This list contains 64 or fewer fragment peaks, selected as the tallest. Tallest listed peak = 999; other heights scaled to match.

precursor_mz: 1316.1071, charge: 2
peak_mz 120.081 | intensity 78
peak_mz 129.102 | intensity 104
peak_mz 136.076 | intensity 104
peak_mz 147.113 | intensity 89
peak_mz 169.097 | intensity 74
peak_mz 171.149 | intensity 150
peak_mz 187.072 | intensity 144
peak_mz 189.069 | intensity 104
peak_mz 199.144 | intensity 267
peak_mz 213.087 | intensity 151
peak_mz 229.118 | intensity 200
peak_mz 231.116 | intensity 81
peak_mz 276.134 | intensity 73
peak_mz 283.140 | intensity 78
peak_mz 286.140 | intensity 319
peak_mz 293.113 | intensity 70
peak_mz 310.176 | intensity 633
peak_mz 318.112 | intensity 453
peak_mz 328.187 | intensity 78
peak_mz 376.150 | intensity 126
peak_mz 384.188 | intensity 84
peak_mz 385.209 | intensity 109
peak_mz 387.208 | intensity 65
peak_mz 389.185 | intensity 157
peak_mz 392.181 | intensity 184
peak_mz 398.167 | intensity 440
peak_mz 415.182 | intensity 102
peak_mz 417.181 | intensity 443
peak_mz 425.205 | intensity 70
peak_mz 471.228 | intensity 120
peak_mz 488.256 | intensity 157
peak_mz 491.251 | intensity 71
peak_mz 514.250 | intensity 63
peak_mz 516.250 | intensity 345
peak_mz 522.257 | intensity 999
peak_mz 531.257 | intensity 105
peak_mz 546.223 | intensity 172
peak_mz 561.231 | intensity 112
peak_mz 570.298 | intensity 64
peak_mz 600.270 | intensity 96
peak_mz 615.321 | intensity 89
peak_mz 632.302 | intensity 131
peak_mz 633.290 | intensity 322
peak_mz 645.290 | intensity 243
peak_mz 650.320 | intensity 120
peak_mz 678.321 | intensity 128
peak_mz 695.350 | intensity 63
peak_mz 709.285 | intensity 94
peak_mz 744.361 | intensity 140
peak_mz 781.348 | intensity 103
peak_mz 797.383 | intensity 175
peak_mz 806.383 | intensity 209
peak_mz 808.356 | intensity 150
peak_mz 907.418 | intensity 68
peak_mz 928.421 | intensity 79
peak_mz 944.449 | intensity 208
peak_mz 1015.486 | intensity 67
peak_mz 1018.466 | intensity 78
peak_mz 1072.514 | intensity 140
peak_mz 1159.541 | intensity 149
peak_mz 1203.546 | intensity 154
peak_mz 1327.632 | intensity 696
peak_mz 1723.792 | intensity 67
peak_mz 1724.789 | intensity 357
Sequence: VVMGEVEYPANDPASGAFFQPDYK, 99%
Mods: none; Elemental formula: C120H171N27O38S; Calculated mass: 2630.1999 Da; Mass error: -0.1 ppm; Explained intensity: 79%; Bond coverage: 17 of 23; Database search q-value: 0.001
Annotation:
147.113,y1
310.176,y2
425.205,y3
522.257,y4
650.320,y5
797.383,y6
944.449,y7
1015.486,y8
1072.514,y9
1159.541,y10
1327.632,y12
1724.789,y16
199.144,b2
387.208,b4
516.250,b5
615.321,b6
744.361,b7
907.418,b8
129.102,y1-H2O
632.302,y5-H2O
633.290,y5-NH3
171.149,a2
488.256,a5
169.097,internal PA
187.072,internal GE
189.069,internal MG
213.087,internal DP
229.118,internal EV
231.116,internal VM
276.134,internal FQ
283.140,internal PAN
286.140,internal GEV
293.113,internal EY
318.112,internal MGE
376.150,internal PDY
384.188,internal PASGA
392.181,internal VEY
398.167,internal PAND
415.182,internal GEVE
417.181,internal VMGE
531.257,internal PASGAF
120.081,imm. F
136.076,imm. Y

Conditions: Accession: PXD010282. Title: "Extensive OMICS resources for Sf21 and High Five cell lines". Organisms in this study: Spodoptera frugiperda and Trichoplusia ni. Recorded for this sample: strain: Sf21; material: cells; extract: tryptic peptides, high pH reversed-phase prefractionated; method: MaxQuant Andromeda peak list, HCD FTMS. The proteins were cleaved with trypsin. Processing: isotope clusters collapsed and converted to charge 1; other peaks left as measured.